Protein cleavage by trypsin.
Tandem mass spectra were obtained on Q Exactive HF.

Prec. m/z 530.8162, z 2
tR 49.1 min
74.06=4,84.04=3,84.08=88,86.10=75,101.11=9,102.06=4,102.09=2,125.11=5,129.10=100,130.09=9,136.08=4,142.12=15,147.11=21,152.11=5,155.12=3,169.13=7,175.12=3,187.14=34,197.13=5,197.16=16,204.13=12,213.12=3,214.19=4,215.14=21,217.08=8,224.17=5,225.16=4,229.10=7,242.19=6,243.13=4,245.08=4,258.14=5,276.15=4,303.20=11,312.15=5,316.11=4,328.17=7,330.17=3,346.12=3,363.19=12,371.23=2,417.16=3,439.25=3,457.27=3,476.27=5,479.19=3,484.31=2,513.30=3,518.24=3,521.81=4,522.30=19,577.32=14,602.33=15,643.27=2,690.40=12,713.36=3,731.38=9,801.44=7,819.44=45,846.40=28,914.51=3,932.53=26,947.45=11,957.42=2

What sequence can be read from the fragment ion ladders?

At charge 2+, a precursor m/z of 530.8162 gives a neutral mass of 1059.618 Da.

The y series is read from the C-terminus and starts from water plus a proton (19.018):
y1 147.11: +128.09 = K
y2 276.15: +129.04 = E
y3 363.19: +87.04 = S
y4 476.27: +113.08 = L/I
y5 577.32: +101.05 = T
y6 690.40: +113.08 = L/I
y7 819.44: +129.04 = E
y8 932.53: +113.09 = L/I
Remaining mass between the last y ion and MH+: 128.10 = K

The b ladder begins at 1.007 (a proton) and is read from the N-terminus:
b2 242.19: +241.18 = perhaps K + L/I (order unknown)
b3 371.23: +129.04 = E
b4 484.31: +113.08 = L/I
b ion 914.51: +430.20 = a gap (residues unknown)
Between the last b ion and the whole peptide (MH+ - H2O): 128.10 = K

The match is the peptide KIEITLSEK. Its calculated mass is 1059.618 Da. The mass differences alone cannot distinguish L from I.

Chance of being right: 0.99
Fragment matches: [(74.06, "imm(T)"), (84.04, "imm(E-H2O)"), (84.08, "imm(K-NH3)"), (86.10, "imm(L/I)"), (101.11, "a1"), (102.06, "imm(E)"), (129.10, "y1-H2O"), (130.09, "y1-NH3"), (147.11, "y1"), (214.19, "a2"), (224.17, "b2-H2O"), (225.16, "b2-NH3"), (242.19, "b2"), (258.14, "y2-H2O"), (276.15, "y2"), (312.15, "internal LSE-H2O"), (330.17, "internal LSE"), (363.19, "y3"), (371.23, "b3"), (457.27, "internal IEIT"), (476.27, "y4"), (484.31, "b4"), (521.81, "precursor-H2O²⁺"), (522.30, "precursor-NH3²⁺"), (577.32, "y5"), (690.40, "y6"), (801.44, "y7-H2O"), (819.44, "y7"), (914.51, "b8"), (932.53, "y8")]